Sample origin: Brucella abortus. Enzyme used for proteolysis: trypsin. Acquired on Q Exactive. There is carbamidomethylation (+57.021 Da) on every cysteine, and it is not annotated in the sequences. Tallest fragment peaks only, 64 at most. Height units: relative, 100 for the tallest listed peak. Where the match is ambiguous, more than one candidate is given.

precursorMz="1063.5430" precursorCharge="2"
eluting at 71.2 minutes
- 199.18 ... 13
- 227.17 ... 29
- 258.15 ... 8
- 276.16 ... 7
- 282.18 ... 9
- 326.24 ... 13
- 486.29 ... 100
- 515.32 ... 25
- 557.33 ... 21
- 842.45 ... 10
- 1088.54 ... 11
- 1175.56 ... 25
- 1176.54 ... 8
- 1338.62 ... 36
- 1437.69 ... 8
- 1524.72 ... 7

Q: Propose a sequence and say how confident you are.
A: LIVFESVYSMDGDIAPIEK
Certainty: near certain

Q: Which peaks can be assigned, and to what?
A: 199.18 a2 | 227.17 b2 | 258.15 y2-H2O | 276.16 y2 | 282.18 int(IAP) | 326.24 b3 | 486.29 y4 | 557.33 y5 | 842.45 y8 | 1088.54 y10 | 1175.56 y11 | 1338.62 y12 | 1437.69 y13 | 1524.72 y14

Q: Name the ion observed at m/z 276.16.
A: Peak at m/z 276.16, assigned y2: the last 2 residues (EK), charge 1+.